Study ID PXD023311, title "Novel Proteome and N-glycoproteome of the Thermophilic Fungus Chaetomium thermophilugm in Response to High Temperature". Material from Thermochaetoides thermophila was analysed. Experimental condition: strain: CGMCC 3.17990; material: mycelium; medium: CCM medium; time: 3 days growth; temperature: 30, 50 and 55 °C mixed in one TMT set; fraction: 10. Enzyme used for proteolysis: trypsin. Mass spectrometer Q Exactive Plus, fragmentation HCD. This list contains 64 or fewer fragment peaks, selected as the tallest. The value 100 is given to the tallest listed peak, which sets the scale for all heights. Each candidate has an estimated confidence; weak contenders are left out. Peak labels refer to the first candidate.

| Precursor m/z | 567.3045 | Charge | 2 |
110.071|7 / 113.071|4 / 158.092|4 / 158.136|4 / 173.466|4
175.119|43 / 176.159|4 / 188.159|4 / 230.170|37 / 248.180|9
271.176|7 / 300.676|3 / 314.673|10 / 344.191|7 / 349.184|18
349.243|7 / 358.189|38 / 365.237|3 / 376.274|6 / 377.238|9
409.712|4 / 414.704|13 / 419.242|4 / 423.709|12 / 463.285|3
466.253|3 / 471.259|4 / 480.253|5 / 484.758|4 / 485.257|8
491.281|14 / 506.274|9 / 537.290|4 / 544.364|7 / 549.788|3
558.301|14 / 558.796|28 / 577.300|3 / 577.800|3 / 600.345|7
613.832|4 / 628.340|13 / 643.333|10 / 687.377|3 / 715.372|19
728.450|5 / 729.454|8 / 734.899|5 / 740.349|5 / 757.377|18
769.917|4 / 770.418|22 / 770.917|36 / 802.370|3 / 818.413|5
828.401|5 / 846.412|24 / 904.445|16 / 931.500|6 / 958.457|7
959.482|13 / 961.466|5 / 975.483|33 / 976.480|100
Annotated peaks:
y1 175.119
b4^2 358.189
tag ion 230.170
precursor-17^2 558.796
b5 846.412
b4 715.372
y6 757.377
b4-18^2 349.184
b2 491.281
precursor-18^2 558.301
b5-18^2 414.704
b3 628.340
b5^2 423.709
y5 643.333
b1 377.238
y4 506.274
a3 600.345
H immonium 110.071
y2-17 271.176
a1 349.243
a5 818.413
b5-18 828.401
b6^2 480.253
y6-17 740.349
y1-17 158.092
y3 419.242
a4 687.377
a2 463.285
Putative peptide: (tmt)-FNHSMIR
Confidence: confident, 99%
Modifications: a TMT 6/10/11-plex tag on the N-terminus
Elemental formula: C47[13C]4H81N14[15N]O12S
Calculated monoisotopic mass: 1132.6014 Da
Error: -6.2 ppm
Matched intensity: 51%
Bond coverage: 6 of 6
Species: Chaetomium thermophilum
Stretches of unproven order: none